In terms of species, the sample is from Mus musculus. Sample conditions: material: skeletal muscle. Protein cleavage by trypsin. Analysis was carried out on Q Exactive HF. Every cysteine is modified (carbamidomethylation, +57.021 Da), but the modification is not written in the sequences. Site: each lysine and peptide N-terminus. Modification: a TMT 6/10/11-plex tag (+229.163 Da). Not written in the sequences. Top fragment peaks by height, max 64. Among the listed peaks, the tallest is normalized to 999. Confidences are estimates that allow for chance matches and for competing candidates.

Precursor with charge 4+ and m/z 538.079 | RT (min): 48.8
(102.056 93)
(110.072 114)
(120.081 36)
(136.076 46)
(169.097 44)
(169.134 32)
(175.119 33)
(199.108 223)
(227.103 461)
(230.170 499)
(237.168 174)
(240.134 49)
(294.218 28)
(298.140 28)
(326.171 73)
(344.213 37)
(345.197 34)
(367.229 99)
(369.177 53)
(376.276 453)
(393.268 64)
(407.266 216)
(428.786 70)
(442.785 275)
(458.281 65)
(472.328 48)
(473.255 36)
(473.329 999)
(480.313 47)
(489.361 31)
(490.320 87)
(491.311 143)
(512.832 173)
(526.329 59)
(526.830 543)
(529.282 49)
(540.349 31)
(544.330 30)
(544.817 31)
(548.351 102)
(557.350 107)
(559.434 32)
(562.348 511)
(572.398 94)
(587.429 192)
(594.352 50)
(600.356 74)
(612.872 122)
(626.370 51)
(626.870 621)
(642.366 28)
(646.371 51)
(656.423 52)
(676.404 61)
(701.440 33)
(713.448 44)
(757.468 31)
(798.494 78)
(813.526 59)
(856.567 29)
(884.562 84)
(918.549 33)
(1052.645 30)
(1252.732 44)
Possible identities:
1) KPEAPAAEVPEVPK	99%
Elemental formula: C90[13C]12H168N19[15N]3O27
Matched intensity: 76%
Bonds covered: 12 of 13
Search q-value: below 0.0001
Taxon: Mus musculus
Neutral mass: 2148.287 Da
Matched peaks: 473.33 is y_2 | 626.87 is b_8++ | 526.83 is b_6++ | 562.35 is b_7++ | 230.17 is tag ion | 227.10 is PE internal | 376.28 is y_1 | 442.79 is b_4++ | 199.11 is PE-CO internal | 407.27 is b_3++ | 587.43 is b_1 | 237.17 is y_2++ | 491.31 is b_5++ | 572.40 is y_3 | 102.06 is immonium E | 884.56 is b_4 | 798.49 is y_5 | 326.17 is EVP internal | 676.40 is b_9++ | 813.53 is b_3 | 369.18 is EAPA internal | 240.13 is APA internal | 169.10 is AP internal | 1252.73 is b_8 | 701.44 is y_4 | 559.43 is a_1 | 1052.65 is b_6 | 856.57 is a_4 | 298.14 is PEA internal | 294.22 is b_1++